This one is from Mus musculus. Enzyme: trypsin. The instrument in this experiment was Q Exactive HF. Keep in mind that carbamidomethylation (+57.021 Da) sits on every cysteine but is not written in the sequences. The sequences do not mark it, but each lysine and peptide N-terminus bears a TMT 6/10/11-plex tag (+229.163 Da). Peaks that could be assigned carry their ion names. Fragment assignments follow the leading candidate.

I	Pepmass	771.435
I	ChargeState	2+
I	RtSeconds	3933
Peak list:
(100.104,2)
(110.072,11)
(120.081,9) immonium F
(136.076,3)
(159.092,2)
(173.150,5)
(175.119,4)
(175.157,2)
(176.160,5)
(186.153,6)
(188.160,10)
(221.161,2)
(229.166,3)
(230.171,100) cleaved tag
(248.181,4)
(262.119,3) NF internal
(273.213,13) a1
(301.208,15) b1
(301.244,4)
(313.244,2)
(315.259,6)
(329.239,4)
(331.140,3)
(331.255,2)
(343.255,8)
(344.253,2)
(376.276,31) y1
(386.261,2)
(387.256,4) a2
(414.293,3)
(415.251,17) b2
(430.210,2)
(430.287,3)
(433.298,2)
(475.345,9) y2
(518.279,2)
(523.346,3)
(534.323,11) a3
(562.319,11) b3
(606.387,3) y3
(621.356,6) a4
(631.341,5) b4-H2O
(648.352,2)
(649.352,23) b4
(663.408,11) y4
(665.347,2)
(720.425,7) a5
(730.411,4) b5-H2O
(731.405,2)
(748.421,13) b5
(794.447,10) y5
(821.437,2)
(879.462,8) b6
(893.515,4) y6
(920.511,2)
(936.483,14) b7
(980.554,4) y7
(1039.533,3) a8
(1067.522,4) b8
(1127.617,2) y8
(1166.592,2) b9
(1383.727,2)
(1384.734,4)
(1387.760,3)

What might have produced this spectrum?
* ANFSVMGMVK (very high)